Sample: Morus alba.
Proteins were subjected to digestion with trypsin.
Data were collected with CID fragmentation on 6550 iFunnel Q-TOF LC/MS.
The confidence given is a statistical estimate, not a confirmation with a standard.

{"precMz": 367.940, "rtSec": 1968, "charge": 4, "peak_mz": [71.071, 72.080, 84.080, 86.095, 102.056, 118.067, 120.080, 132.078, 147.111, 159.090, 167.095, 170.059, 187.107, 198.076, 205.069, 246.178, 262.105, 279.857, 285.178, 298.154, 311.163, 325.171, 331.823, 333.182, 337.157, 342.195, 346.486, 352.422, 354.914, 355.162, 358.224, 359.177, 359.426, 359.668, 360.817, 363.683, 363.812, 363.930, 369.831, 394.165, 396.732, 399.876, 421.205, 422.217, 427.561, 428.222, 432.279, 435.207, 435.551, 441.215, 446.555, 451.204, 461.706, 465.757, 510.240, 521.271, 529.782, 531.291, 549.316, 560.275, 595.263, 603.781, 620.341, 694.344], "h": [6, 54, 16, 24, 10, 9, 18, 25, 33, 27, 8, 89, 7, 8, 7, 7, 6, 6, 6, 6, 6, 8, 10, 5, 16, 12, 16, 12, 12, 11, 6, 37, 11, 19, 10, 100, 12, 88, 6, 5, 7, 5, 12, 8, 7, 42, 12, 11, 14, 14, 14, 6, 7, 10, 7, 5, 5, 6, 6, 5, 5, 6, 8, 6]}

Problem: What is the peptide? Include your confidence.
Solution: WSHEFVNHSVVK (99%)

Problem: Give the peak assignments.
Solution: 72.080 = immonium V, 84.080 = immonium K-NH3, 102.056 = immonium E, 120.080 = immonium F, 147.111 = y1, 159.090 = immonium W, 246.178 = y2, 285.178 = y5++, 333.182 = y6-H2O++, 342.195 = y6++, 346.486 = b8+++, 363.683 = parent-NH3++++, 428.222 = y11+++, 432.279 = y4, 521.271 = y9-NH3++, 529.782 = y9++, 603.781 = b10-NH3++